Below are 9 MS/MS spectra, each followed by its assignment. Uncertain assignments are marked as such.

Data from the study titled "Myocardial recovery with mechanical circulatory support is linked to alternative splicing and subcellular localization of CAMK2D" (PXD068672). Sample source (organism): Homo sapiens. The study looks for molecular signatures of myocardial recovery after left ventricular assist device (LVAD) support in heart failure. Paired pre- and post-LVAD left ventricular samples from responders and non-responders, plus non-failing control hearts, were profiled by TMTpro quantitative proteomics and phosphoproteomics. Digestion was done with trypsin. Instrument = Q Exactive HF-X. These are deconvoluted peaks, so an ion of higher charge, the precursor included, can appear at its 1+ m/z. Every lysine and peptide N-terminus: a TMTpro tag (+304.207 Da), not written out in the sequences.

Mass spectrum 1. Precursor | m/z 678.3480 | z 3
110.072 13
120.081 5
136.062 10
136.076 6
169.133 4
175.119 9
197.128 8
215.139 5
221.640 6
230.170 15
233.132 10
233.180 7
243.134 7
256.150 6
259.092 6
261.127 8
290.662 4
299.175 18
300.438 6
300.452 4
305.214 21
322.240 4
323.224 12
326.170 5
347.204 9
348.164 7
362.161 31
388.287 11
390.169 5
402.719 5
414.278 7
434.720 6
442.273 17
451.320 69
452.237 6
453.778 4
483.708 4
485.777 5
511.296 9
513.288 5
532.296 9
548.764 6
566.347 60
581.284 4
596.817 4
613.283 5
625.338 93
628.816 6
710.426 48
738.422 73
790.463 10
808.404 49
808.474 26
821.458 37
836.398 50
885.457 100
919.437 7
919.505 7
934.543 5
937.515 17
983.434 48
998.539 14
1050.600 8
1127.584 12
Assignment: HS[Phospho]NLM[Oxidation]LEELDK - 99%
Modifications: phosphorylation on S2 and oxidation on M5; Backbone bonds with an ion: 8 of 10; Observed mass: 2032.022 Da; Order not fixed by the main ion series: S2-N3, E8-L9
Labelled peaks:
110.072 13 imm. H
120.081 5 none
136.062 10 none
136.076 6 none
169.133 4 none
175.119 9 none
197.128 8 none
215.139 5 internal-LE-CO
221.640 6 b1^2+
230.170 15 none
233.132 10 internal-LM[Oxidation]-CO
233.180 7 none
243.134 7 internal-LE
256.150 6 b2-H3PO4^2+
259.092 6 internal-EE
261.127 8 internal-LM[Oxidation]
290.662 4 none
299.175 18 none
300.438 6 none
300.452 4 none
305.214 21 cleaved tag
322.240 4 none
323.224 12 none
326.170 5 none
347.204 9 none
348.164 7 none
362.161 31 b3^2+
388.287 11 none
390.169 5 internal-M[Oxidation]LE
402.719 5 none
414.278 7 a1
434.720 6 none
442.273 17 b1
451.320 69 y1
452.237 6 none
453.778 4 none
483.708 4 b5-NH3^2+
485.777 5 none
511.296 9 b2-H3PO4
513.288 5 none
532.296 9 none
548.764 6 b6^2+
566.347 60 y2
581.284 4 none
596.817 4 none
613.283 5 b7^2+
625.338 93 b3-H3PO4
628.816 6 b8-H3PO4^2+
710.426 48 none
738.422 73 b4-H3PO4
790.463 10 y4-H2O
808.404 49 a4
808.474 26 y4
821.458 37 none
836.398 50 b4
885.457 100 b5-H3PO4
919.437 7 b5-CH4SO
919.505 7 y5-H2O
934.543 5 none
937.515 17 y5
983.434 48 b5
998.539 14 b6-H3PO4
1050.600 8 y6
1127.584 12 b7-H3PO4

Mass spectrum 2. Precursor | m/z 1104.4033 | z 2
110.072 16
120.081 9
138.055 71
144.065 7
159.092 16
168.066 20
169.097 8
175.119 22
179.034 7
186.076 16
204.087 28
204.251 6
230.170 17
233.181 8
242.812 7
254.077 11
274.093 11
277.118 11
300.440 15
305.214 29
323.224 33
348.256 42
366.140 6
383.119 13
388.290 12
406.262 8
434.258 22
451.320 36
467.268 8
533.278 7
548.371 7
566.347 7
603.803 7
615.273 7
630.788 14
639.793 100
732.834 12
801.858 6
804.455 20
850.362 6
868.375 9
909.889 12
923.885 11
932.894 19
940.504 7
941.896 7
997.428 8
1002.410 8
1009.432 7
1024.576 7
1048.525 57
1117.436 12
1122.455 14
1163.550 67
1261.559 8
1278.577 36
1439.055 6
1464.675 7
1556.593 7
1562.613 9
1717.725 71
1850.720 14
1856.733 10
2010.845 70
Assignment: EVRDEDDDWS[Phospho]S[Phospho]DEF - 90%
Modifications: phosphorylation on S10 and phosphorylation on S11; Backbone bonds with an ion: 6 of 13; Observed mass: 2206.792 Da; Order not fixed by the main ion series: V2-D4, E5-D6, S10-F14
Labelled peaks:
110.072 16 none
120.081 9 imm. F
138.055 71 none
144.065 7 none
159.092 16 imm. W
168.066 20 none
169.097 8 none
175.119 22 none
179.034 7 none
186.076 16 none
204.087 28 none
204.251 6 none
230.170 17 none
233.181 8 none
242.812 7 none
254.077 11 none
274.093 11 none
277.118 11 y2-H2O
300.440 15 none
305.214 29 cleaved tag
323.224 33 none
348.256 42 none
366.140 6 none
383.119 13 none
388.290 12 none
406.262 8 a1
434.258 22 b1
451.320 36 none
467.268 8 none
533.278 7 none
548.371 7 none
566.347 7 none
603.803 7 none
615.273 7 none
630.788 14 b8-H2O^2+
639.793 100 b8^2+
732.834 12 b9^2+
801.858 6 none
804.455 20 b4
850.362 6 none
868.375 9 none
909.889 12 none
923.885 11 none
932.894 19 none
940.504 7 none
941.896 7 none
997.428 8 none
1002.410 8 none
1009.432 7 none
1024.576 7 none
1048.525 57 b6
1117.436 12 none
1122.455 14 none
1163.550 67 b7
1261.559 8 b8-NH3
1278.577 36 b8
1439.055 6 none
1464.675 7 none
1556.593 7 none
1562.613 9 none
1717.725 71 none
1850.720 14 none
1856.733 10 none
2010.845 70 none

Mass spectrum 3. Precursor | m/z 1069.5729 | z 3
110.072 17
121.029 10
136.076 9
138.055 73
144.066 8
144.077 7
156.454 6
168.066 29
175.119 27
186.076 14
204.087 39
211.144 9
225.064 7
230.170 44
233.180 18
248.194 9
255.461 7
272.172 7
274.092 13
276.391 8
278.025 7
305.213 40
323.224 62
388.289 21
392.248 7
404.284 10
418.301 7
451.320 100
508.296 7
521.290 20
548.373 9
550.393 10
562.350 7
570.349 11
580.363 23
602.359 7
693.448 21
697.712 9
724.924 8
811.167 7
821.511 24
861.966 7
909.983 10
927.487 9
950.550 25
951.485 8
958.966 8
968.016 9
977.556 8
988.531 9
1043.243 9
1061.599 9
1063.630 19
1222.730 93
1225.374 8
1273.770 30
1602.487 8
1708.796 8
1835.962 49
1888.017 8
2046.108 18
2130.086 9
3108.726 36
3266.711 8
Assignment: TDSVKT[Phospho]PESEGNPLLEQLEK - 90%
Modifications: phosphorylation on T6; Backbone bonds with an ion: 9 of 19; Observed mass: 3205.697 Da; Order not fixed by the main ion series: T1-D2, S3-K5, T6-N12, P13-L14
Labelled peaks:
110.072 17 none
121.029 10 none
136.076 9 none
138.055 73 none
144.066 8 none
144.077 7 none
156.454 6 none
168.066 29 none
175.119 27 none
186.076 14 none
204.087 39 none
211.144 9 none
225.064 7 none
230.170 44 none
233.180 18 none
248.194 9 none
255.461 7 none
272.172 7 none
274.092 13 none
276.391 8 none
278.025 7 none
305.213 40 cleaved tag
323.224 62 none
388.289 21 none
392.248 7 none
404.284 10 none
418.301 7 none
451.320 100 y1
508.296 7 none
521.290 20 b2
548.373 9 none
550.393 10 none
562.350 7 y2-H2O
570.349 11 b5^2+
580.363 23 y2
602.359 7 none
693.448 21 y3
697.712 9 none
724.924 8 b8-H3PO4^2+
811.167 7 none
821.511 24 y4
861.966 7 none
909.983 10 none
927.487 9 none
950.550 25 y5
951.485 8 none
958.966 8 b12-NH3^2+
968.016 9 none
977.556 8 none
988.531 9 none
1043.243 9 none
1061.599 9 none
1063.630 19 y6
1222.730 93 b6-H3PO4
1225.374 8 none
1273.770 30 y8
1602.487 8 none
1708.796 8 none
1835.962 49 b12-H3PO4
1888.017 8 none
2046.108 18 b14-H3PO4
2130.086 9 none
3108.726 36 none
3266.711 8 none

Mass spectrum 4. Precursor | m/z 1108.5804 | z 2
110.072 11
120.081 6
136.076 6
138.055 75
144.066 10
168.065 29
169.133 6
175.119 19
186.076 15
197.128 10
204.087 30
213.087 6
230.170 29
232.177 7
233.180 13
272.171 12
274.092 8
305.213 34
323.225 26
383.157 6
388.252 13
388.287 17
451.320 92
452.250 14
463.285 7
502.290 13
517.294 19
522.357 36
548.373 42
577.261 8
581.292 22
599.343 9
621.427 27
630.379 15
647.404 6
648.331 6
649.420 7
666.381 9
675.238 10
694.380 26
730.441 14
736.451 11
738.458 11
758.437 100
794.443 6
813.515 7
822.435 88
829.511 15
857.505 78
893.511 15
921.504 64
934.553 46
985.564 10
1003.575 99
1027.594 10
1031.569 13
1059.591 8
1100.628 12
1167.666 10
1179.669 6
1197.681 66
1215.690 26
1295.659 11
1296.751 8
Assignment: M[Oxidation]EIQVPPS[Phospho]PTDVAK - 99%
Modifications: oxidation on M1 and phosphorylation on S8; Backbone bonds with an ion: 10 of 13; Observed mass: 2215.146 Da; Order not fixed by the main ion series: P6-S8, P9-T10
Labelled peaks:
110.072 11 none
120.081 6 none
136.076 6 none
138.055 75 none
144.066 10 none
168.065 29 none
169.133 6 internal-VP-CO
175.119 19 none
186.076 15 none
197.128 10 internal-VP
204.087 30 none
213.087 6 none
230.170 29 none
232.177 7 none
233.180 13 none
272.171 12 none
274.092 8 none
305.213 34 cleaved tag
323.225 26 none
383.157 6 none
388.252 13 none
388.287 17 none
451.320 92 y1
452.250 14 b1
463.285 7 none
502.290 13 y7-H3PO4^2+
517.294 19 b2-CH4SO
522.357 36 y2
548.373 42 none
577.261 8 none
581.292 22 b2
599.343 9 y9-H3PO4^2+
621.427 27 y3
630.379 15 b3-CH4SO
647.404 6 none
648.331 6 y9^2+
649.420 7 none
666.381 9 a3
675.238 10 internal-PPS[Phospho]PTD
694.380 26 b3
730.441 14 none
736.451 11 y4
738.458 11 none
758.437 100 b4-CH4SO
794.443 6 a4
813.515 7 none
822.435 88 b4
829.511 15 none
857.505 78 b5-CH4SO
893.511 15 a5
921.504 64 b5
934.553 46 y6
985.564 10 none
1003.575 99 y7-H3PO4
1027.594 10 none
1031.569 13 none
1059.591 8 parent-H3PO4^2+
1100.628 12 y8-H3PO4
1167.666 10 none
1179.669 6 none
1197.681 66 y9-H3PO4
1215.690 26 none
1295.659 11 y9
1296.751 8 y10-H3PO4

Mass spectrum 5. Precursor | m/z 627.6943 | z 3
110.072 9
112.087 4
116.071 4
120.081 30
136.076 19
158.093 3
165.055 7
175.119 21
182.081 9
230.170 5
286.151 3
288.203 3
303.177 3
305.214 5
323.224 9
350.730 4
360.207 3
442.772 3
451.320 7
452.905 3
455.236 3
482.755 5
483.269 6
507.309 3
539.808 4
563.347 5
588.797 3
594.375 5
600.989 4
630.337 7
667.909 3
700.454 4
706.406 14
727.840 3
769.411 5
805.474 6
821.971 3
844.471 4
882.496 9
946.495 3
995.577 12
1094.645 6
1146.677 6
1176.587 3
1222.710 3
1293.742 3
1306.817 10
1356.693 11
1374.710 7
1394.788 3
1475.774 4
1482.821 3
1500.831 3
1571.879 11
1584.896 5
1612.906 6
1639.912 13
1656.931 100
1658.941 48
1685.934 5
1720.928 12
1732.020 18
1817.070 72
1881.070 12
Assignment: TTAQVLIRFPM[Oxidation]QR - 90%
Modifications: oxidation on M11; Backbone bonds with an ion: 7 of 12; Observed mass: 1880.061 Da; Order not fixed by the main ion series: T1-T2, A3-Q4, L6-R8, P10-M11
Labelled peaks:
110.072 9 none
112.087 4 imm. R-NH3
116.071 4 none
120.081 30 imm. F
136.076 19 none
158.093 3 y1-NH3
165.055 7 none
175.119 21 y1
182.081 9 none
230.170 5 none
286.151 3 y2-NH3
288.203 3 none
303.177 3 y2
305.214 5 cleaved tag
323.224 9 none
350.730 4 none
360.207 3 none
442.772 3 none
451.320 7 none
452.905 3 none
455.236 3 none
482.755 5 none
483.269 6 y4-CH4SO
507.309 3 b2
539.808 4 none
563.347 5 none
588.797 3 none
594.375 5 b8^2+
600.989 4 none
630.337 7 y5-CH4SO
667.909 3 b9^2+
700.454 4 none
706.406 14 b4
727.840 3 none
769.411 5 none
805.474 6 b5
821.971 3 none
844.471 4 none
882.496 9 none
946.495 3 y7-NH3
995.577 12 none
1094.645 6 none
1146.677 6 none
1176.587 3 none
1222.710 3 none
1293.742 3 none
1306.817 10 none
1356.693 11 none
1374.710 7 none
1394.788 3 none
1475.774 4 none
1482.821 3 none
1500.831 3 none
1571.879 11 none
1584.896 5 none
1612.906 6 none
1639.912 13 none
1656.931 100 none
1658.941 48 none
1685.934 5 none
1720.928 12 none
1732.020 18 none
1817.070 72 none
1881.070 12 parent

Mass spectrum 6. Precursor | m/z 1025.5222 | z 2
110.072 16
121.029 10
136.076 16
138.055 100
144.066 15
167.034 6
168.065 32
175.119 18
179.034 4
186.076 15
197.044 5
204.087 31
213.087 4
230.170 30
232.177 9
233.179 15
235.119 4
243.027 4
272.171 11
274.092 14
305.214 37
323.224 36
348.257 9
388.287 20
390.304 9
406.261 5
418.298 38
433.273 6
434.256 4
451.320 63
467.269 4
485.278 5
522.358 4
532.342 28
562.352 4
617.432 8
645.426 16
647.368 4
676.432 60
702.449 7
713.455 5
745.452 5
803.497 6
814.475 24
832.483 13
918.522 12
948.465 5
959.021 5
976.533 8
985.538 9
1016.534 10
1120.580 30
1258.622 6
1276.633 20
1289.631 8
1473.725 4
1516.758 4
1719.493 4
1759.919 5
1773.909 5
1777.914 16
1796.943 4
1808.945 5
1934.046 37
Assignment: LNLGTDSDSS[Phospho]PQK - 95%
Modifications: phosphorylation on S10; Backbone bonds with an ion: 9 of 12; Observed mass: 2049.030 Da; Order not fixed by the main ion series: S7-D8, S9-S10, P11-Q12
Labelled peaks:
110.072 16 none
121.029 10 none
136.076 16 none
138.055 100 none
144.066 15 none
167.034 6 none
168.065 32 none
175.119 18 none
179.034 4 none
186.076 15 none
197.044 5 none
204.087 31 none
213.087 4 none
230.170 30 none
232.177 9 none
233.179 15 none
235.119 4 none
243.027 4 none
272.171 11 none
274.092 14 none
305.214 37 cleaved tag
323.224 36 none
348.257 9 none
388.287 20 none
390.304 9 a1
406.261 5 none
418.298 38 b1
433.273 6 none
434.256 4 none
451.320 63 y1
467.269 4 none
485.278 5 none
522.358 4 none
532.342 28 b2
562.352 4 y2-NH3
617.432 8 a3
645.426 16 b3
647.368 4 none
676.432 60 y3
702.449 7 b4
713.455 5 none
745.452 5 y4-H3PO4
803.497 6 b5
814.475 24 none
832.483 13 y5-H3PO4
918.522 12 b6
948.465 5 none
959.021 5 none
976.533 8 parent-H3PO4^2+
985.538 9 none
1016.534 10 none
1120.580 30 b8
1258.622 6 none
1276.633 20 b10-H3PO4
1289.631 8 none
1473.725 4 none
1516.758 4 none
1719.493 4 none
1759.919 5 none
1773.909 5 none
1777.914 16 none
1796.943 4 none
1808.945 5 none
1934.046 37 none

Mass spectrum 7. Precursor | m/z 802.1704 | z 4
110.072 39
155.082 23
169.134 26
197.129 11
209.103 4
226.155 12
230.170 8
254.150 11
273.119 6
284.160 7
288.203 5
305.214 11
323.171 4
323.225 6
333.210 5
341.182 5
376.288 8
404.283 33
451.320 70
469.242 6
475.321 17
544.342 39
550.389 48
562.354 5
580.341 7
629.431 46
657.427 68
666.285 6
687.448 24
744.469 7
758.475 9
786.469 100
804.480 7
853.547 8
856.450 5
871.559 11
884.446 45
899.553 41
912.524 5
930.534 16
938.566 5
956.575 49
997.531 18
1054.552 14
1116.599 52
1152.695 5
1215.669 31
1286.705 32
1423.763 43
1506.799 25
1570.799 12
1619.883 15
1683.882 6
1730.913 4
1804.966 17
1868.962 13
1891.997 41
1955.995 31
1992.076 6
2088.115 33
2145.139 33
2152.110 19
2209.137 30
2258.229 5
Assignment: VAS[Phospho]IEIGPVSGQIM[Oxidation]HAVGEEGGHVK - 99%
Modifications: phosphorylation on S3 and oxidation on M14; Backbone bonds with an ion: 18 of 24; Observed mass: 3204.652 Da; Order not fixed by the main ion series: S3-E5, P8-V9, G11-Q12, G18-E19, E20-G21
Labelled peaks:
110.072 39 imm. H
155.082 23 internal-GP
169.134 26 internal-PV-CO
197.129 11 internal-PV
209.103 4 internal-HA
226.155 12 none
230.170 8 none
254.150 11 internal-GPV
273.119 6 internal-SGQ
284.160 7 internal-PVS
288.203 5 none
305.214 11 cleaved tag
323.171 4 none
323.225 6 none
333.210 5 none
341.182 5 internal-GPVS
376.288 8 a1
404.283 33 b1
451.320 70 y1
469.242 6 internal-PVSGQ
475.321 17 b2
544.342 39 b3-H3PO4
550.389 48 y2
562.354 5 none
580.341 7 none
629.431 46 none
657.427 68 b4-H3PO4
666.285 6 none
687.448 24 y3
744.469 7 y4
758.475 9 none
786.469 100 b5-H3PO4
804.480 7 none
853.547 8 none
856.450 5 a5
871.559 11 none
884.446 45 b5
899.553 41 b6-H3PO4
912.524 5 y6-H2O
930.534 16 y6
938.566 5 none
956.575 49 b7-H3PO4
997.531 18 b6
1054.552 14 b7
1116.599 52 y8
1152.695 5 b9-H3PO4
1215.669 31 y9
1286.705 32 y10
1423.763 43 y11
1506.799 25 y12-CH4SO
1570.799 12 y12
1619.883 15 y13-CH4SO
1683.882 6 y13
1730.913 4 none
1804.966 17 y15-CH4SO
1868.962 13 y15
1891.997 41 y16-CH4SO
1955.995 31 y16
1992.076 6 b17-H3PO4
2088.115 33 y18-CH4SO
2145.139 33 y19-CH4SO
2152.110 19 y18
2209.137 30 y19
2258.229 5 y20-CH4SO

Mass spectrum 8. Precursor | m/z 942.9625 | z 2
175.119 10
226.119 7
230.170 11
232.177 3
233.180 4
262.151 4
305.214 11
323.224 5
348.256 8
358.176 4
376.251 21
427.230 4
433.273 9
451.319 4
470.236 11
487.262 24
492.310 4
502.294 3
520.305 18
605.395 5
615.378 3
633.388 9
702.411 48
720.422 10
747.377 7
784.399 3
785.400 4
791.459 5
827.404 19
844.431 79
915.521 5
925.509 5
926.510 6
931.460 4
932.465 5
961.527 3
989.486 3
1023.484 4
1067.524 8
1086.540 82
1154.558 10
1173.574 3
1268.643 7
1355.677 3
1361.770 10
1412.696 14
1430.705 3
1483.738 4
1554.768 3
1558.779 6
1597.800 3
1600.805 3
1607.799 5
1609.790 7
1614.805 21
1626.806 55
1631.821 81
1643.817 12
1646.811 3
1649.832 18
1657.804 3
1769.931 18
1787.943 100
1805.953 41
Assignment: AGSIS[Phospho]PGSPPYPQSR - 75% or AGSISPGS[Phospho]PPYPQSR - 20%
The doubt is over which residue is modified.
Observed mass: 1883.910 Da
Labelled peaks under the best match:
175.119 10 y1
226.119 7 none
230.170 11 none
232.177 3 none
233.180 4 none
262.151 4 y2
305.214 11 cleaved tag
323.224 5 none
348.256 8 a1
358.176 4 internal-PPY
376.251 21 b1
427.230 4 none
433.273 9 b2
451.319 4 none
470.236 11 y4-NH3
487.262 24 y4
492.310 4 a3
502.294 3 b3-H2O
520.305 18 b3
605.395 5 a4
615.378 3 b4-H2O
633.388 9 b4
702.411 48 b5-H3PO4
720.422 10 none
747.377 7 y6
784.399 3 none
785.400 4 none
791.459 5 none
827.404 19 y7-NH3
844.431 79 y7
915.521 5 none
925.509 5 none
926.510 6 none
931.460 4 y8
932.465 5 none
961.527 3 none
989.486 3 none
1023.484 4 b8-H2O
1067.524 8 y10-H2O
1086.540 82 none
1154.558 10 y11-H3PO4
1173.574 3 none
1268.643 7 none
1355.677 3 none
1361.770 10 none
1412.696 14 none
1430.705 3 none
1483.738 4 none
1554.768 3 none
1558.779 6 none
1597.800 3 none
1600.805 3 none
1607.799 5 none
1609.790 7 none
1614.805 21 none
1626.806 55 none
1631.821 81 none
1643.817 12 none
1646.811 3 none
1649.832 18 none
1657.804 3 none
1769.931 18 none
1787.943 100 none
1805.953 41 none

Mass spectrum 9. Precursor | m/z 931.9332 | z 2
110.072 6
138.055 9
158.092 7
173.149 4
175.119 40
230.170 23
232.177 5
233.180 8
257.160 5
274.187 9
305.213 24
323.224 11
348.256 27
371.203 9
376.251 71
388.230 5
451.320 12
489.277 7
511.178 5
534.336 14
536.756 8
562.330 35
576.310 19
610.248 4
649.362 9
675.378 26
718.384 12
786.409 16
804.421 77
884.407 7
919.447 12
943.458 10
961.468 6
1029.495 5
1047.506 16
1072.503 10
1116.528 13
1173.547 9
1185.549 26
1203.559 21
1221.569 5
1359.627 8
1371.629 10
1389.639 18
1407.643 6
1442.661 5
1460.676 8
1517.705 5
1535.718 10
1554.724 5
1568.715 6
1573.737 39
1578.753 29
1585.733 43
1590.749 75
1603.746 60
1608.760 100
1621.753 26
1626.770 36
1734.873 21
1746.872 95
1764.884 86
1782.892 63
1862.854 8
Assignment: AWSS[Phospho]QDEVSTNVR - 99%
Modifications: phosphorylation on S4; Backbone bonds with an ion: 12 of 12; Observed mass: 1861.852 Da; Order not fixed by the main ion series: none
Labelled peaks:
110.072 6 none
138.055 9 none
158.092 7 y1-NH3
173.149 4 none
175.119 40 y1
230.170 23 none
232.177 5 none
233.180 8 none
257.160 5 y2-NH3
274.187 9 y2
305.213 24 cleaved tag
323.224 11 none
348.256 27 a1
371.203 9 y3-NH3
376.251 71 b1
388.230 5 y3
451.320 12 none
489.277 7 y4
511.178 5 none
534.336 14 a2
536.756 8 none
562.330 35 b2
576.310 19 y5
610.248 4 none
649.362 9 b3
675.378 26 y6
718.384 12 b4-H3PO4
786.409 16 y7-H2O
804.421 77 y7
884.407 7 none
919.447 12 y8
943.458 10 none
961.468 6 b6-H3PO4
1029.495 5 y9-H2O
1047.506 16 y9
1072.503 10 none
1116.528 13 y10-H3PO4
1173.547 9 none
1185.549 26 none
1203.559 21 y11-H3PO4
1221.569 5 none
1359.627 8 none
1371.629 10 none
1389.639 18 y12-H3PO4
1407.643 6 none
1442.661 5 none
1460.676 8 none
1517.705 5 none
1535.718 10 none
1554.724 5 none
1568.715 6 none
1573.737 39 none
1578.753 29 none
1585.733 43 none
1590.749 75 none
1603.746 60 none
1608.760 100 none
1621.753 26 none
1626.770 36 none
1734.873 21 none
1746.872 95 none
1764.884 86 none
1782.892 63 none
1862.854 8 parent